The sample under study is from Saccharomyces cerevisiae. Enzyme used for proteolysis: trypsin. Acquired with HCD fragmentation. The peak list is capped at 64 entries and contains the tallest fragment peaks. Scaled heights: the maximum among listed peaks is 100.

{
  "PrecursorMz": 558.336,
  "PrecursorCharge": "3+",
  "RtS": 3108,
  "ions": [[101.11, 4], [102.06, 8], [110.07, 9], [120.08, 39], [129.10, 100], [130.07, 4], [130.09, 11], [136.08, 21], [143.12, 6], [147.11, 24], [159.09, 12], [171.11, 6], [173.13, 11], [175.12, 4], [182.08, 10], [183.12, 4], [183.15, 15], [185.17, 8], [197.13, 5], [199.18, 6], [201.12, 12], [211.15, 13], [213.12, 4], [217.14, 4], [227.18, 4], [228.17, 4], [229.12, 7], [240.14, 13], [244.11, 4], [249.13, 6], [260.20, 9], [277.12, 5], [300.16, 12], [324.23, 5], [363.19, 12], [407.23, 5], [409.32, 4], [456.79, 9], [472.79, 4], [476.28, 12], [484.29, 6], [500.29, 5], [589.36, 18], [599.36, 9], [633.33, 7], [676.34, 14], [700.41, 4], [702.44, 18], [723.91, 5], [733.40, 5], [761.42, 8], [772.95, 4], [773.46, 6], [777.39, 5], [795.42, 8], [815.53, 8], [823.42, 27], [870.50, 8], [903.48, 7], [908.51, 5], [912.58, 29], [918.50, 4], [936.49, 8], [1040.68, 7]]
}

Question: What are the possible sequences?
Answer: KVEFEKPLLLLSEK
Est. probability: 0.99

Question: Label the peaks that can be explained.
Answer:
101.11,a1+
102.06,imm E
120.08,imm F
129.10,y1-H2O+
130.07,y2-NH3++
130.09,y1-NH3+
147.11,y1+
211.15,b2-NH3+
228.17,b2+
363.19,y3+
456.79,y8++
476.28,y4+
589.36,y5+
599.36,b10++
633.33,b5+
702.44,y6+
761.42,b6+
772.95,y13++
815.53,y7+
912.58,y8+
1040.68,y9+

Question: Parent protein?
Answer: Heat shock protein 60, mitochondrial (HSP60, P19882), residues 233 to 246.